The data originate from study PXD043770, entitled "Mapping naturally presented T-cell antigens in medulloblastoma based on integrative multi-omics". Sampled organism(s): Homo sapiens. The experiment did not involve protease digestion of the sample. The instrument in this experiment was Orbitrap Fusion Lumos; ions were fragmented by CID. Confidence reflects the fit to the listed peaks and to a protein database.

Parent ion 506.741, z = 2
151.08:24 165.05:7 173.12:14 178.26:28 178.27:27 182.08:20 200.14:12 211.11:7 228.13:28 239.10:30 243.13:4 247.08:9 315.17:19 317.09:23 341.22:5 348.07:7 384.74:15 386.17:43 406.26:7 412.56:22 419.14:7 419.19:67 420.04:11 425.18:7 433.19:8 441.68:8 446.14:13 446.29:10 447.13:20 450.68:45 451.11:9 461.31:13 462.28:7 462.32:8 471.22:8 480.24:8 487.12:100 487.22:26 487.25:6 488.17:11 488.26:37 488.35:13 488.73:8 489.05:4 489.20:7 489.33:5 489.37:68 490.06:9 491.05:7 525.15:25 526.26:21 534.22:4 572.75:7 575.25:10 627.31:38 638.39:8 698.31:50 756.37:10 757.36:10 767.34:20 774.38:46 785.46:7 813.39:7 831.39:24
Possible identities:
1. NLSPNTFGY [0.99]
Matched intensity: 35% | Backbone bonds with an ion: 6 of 8 | Source protein: Rap1 GTPase-activating protein 2 (RAP1GAP2, Q684P5) | Protein positions: 138-146
Fragment matches:
- y1, 182.08
- y2, 239.10
- y3, 386.17
- y4, 487.22
- y6, 698.31
- b2, 228.13
- b3, 315.17
- b5, 526.26
- b6, 627.31
- b7, 774.38
- b8, 831.39
- y7-18, 767.34
- b2-17, 211.11
- b7-18, 756.37
- b7-17, 757.36
- b8-18, 813.39
- a2, 200.14